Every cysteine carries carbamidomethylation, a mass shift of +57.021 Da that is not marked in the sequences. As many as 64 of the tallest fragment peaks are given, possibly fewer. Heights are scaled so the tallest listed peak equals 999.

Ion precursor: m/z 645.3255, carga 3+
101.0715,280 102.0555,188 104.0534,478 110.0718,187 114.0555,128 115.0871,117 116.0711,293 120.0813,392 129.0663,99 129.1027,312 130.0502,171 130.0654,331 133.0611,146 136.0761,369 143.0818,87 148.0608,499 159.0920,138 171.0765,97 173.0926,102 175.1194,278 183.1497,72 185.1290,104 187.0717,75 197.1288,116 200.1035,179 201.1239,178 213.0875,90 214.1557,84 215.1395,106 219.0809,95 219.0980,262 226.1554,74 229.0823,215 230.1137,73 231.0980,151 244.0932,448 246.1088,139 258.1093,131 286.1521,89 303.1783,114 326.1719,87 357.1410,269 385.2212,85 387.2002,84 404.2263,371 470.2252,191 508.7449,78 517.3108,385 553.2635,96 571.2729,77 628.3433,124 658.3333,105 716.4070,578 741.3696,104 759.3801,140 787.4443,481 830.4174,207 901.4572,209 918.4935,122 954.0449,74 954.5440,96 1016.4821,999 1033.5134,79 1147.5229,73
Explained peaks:
m/z 175.1194: y1 +R
m/z 303.1783: y2 +Q
m/z 404.2263: y3 +T
m/z 517.3108: y4 +I
m/z 716.4070: y6 +AQ
m/z 787.4443: y7 +A
m/z 918.4935: y8 +M
m/z 1033.5134: y9 +D
m/z 385.2212: b3 +DLR
m/z 658.3333: b5 +SW
m/z 759.3801: b6 +T
m/z 830.4174: b7 +A
m/z 901.4572: b8 +A
m/z 1016.4821: b9 +D
m/z 508.7449: b9^2
m/z 1147.5229: b10 +M
m/z 286.1521: y2-NH3
m/z 387.2002: y3-NH3
m/z 628.3433: y5-NH3
m/z 741.3696: b6-H2O
m/z 201.1239: a2
m/z 115.0871: AA-CO internal
m/z 143.0818: AA internal
m/z 173.0926: TA internal
m/z 187.0717: AD internal
m/z 197.1288: IT-H2O internal
m/z 200.1035: AQ internal
m/z 215.1395: IT internal
m/z 230.1137: TQ internal
m/z 258.1093: AAD internal
m/z 101.0715: immonium Q
m/z 104.0534: immonium M
m/z 159.0920: immonium W
Hits:
#1 DLRSWTAADMAAQITQR, 0.99
Modifications: none
Bond coverage: 12 of 16
Observed mass: 1932.955 Da

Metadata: The sample is from Homo sapiens. Peptide fragmentation: HCD.